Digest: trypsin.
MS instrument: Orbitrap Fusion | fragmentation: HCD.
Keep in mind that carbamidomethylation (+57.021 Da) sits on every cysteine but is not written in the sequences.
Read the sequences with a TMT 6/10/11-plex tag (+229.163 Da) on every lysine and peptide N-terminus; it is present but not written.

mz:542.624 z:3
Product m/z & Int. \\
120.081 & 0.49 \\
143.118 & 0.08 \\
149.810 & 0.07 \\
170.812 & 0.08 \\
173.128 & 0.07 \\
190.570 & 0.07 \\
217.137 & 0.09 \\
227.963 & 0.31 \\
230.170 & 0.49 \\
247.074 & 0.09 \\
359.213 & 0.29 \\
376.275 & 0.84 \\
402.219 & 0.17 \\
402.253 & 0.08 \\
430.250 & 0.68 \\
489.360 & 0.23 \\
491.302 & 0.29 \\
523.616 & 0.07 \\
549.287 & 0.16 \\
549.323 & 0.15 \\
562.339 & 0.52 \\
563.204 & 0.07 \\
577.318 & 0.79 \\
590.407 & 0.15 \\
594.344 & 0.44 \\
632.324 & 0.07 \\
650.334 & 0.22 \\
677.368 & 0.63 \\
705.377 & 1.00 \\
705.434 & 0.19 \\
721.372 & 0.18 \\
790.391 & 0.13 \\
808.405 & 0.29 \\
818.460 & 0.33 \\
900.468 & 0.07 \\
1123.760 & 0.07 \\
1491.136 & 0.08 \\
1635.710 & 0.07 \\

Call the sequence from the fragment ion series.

From precursor m/z 542.624 and charge 3+, the neutral mass comes to 1624.850 Da.

From a start of water plus a proton (19.018), the y ions read from the C-terminal end:
y1 376.275: +357.257 = K(+229.16)
y2 491.302: +115.027 = D
y3 562.339: +71.037 = A
y4 677.368: +115.029 = D
y5 808.405: +131.037 = M
The whole peptide (MH+) lies 817.45 above the last y ion, matching a stretch of undetermined residues

b-ion ladder, read starting at the N-terminus, from a single proton (1.007):
b1 359.213: +358.206 = E with the terminal +229.16
b2 430.250: +71.037 = A
b3 577.318: +147.068 = F
b4 705.377: +128.059 = Q
b5 818.460: +113.083 = L/I

Peptide: EAFQLMDADK | calculated mass: 1624.854 Da. Telling L from I takes more than these masses.

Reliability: near certain
Fragment annotation: 376.275 (y1) | 491.302 (y2) | 562.339 (y3) | 677.368 (y4) | 808.405 (y5) | 359.213 (b1) | 430.250 (b2) | 577.318 (b3) | 705.377 (b4) | 818.460 (b5) | 790.391 (y5-H2O) | 402.253 (a2) | 549.323 (a3) | 247.074 (MD internal) | 120.081 (imm(F)) | 230.170 (cleaved tag)